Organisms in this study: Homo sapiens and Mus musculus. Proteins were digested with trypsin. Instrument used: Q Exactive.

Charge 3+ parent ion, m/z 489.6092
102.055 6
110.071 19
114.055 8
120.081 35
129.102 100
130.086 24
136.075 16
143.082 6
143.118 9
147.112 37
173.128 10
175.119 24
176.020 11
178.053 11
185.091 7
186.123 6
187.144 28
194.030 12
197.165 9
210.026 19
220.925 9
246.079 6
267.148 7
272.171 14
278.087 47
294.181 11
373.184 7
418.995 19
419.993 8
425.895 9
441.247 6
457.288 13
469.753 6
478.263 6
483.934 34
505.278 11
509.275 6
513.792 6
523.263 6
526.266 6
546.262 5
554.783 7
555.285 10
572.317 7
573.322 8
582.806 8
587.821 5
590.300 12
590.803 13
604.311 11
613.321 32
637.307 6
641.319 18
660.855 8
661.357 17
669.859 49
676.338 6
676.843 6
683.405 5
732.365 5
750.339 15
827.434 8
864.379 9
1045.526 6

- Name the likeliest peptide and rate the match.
    KIARDEGGKAFFK (very high, 99%)

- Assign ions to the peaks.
  102.055: imm E
120.081: imm F
129.102: y1-H2O
130.086: y1-NH3
147.112: y1
294.181: y2
441.247: y3
469.753: b9-NH3²⁺
478.263: b9²⁺
483.934: precursor-NH3³⁺
505.278: b10-NH3²⁺
513.792: b10²⁺
604.311: y11-H2O²⁺
613.321: y11²⁺
660.855: b12²⁺
661.357: y12-NH3²⁺
669.859: y12²⁺
827.434: b8